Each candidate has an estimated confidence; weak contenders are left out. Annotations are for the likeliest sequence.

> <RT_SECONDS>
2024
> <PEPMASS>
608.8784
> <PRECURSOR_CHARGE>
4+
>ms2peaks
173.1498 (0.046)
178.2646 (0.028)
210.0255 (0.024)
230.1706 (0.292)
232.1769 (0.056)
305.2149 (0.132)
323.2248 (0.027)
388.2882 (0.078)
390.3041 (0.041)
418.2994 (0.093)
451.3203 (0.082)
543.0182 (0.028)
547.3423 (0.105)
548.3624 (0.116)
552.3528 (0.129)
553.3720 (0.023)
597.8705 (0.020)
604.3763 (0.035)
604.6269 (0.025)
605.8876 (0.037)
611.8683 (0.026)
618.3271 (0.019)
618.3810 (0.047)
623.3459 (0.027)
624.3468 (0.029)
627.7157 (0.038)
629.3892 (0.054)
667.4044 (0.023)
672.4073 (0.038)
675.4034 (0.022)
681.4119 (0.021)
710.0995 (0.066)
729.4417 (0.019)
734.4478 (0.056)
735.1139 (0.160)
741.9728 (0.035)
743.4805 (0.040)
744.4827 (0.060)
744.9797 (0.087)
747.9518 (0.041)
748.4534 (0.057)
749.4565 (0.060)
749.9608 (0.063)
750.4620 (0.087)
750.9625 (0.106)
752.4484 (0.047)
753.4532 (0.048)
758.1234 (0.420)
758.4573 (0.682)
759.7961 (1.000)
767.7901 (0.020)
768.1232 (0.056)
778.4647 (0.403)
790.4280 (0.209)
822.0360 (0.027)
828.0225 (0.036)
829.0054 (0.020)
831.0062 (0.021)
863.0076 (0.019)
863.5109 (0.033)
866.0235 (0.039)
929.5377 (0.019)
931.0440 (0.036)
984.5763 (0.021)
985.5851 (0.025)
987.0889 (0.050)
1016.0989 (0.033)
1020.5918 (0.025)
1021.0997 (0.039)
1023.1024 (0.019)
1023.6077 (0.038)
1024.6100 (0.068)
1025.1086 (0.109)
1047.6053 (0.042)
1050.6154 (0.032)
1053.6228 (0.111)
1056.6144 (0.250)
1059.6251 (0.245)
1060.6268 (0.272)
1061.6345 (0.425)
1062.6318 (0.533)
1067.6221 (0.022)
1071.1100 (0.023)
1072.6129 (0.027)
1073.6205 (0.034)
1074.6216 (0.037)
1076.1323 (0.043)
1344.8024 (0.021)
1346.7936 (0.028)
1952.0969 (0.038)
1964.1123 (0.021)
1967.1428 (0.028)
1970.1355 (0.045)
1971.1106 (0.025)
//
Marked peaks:
- 451.3203: y1 +K[TMTpro]
- 681.4119: y3 +ET
- 778.4647: y4 +P
- 605.8876: y5++ +K[TMTpro]
- 822.0360: y6++ +K[TMTpro]
- 548.3624: y6+++
- 629.3892: y9+++ +AGD
- 672.4073: y10+++ +E
- 418.2994: b1 +[TMTpro]-L
- 547.3423: b2 +E
- 618.3810: b3 +A
- 675.4034: b4 +G
- 790.4280: b5 +D
- 611.8683: b6++ +K[TMTpro]
- 828.0225: b7++ +K[TMTpro]
- 552.3528: b7+++
- 627.7157: b9+++ +PE
- 390.3041: a1
- 604.3763: precursor-H2O++++
- 604.6269: precursor-NH3++++
- 305.2149: intact tag
Possible sequences:
1. [TMTpro]-LEAGDK[TMTpro]K[TMTpro]PETK[TMTpro], 99%
PTMs: a TMTpro tag on the N-terminus, a TMTpro tag on K6, a TMTpro tag on K7 and a TMTpro tag on K11
Elemental formula: C84[13C]28H190N18[15N]8O31
Calculated mass: 2431.4793 Da
Mass error: +2.2 ppm
Matched intensity: 20%
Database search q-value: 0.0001
Neutral mass: 2431.484 Da
Order not fixed by the main ion series: none

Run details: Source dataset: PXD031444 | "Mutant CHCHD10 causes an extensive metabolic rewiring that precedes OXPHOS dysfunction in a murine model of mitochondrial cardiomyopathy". Organism of origin: Mus musculus. Sample details: material: heart. Proteolysis was carried out with trypsin. Measured on Orbitrap Fusion Lumos (HCD).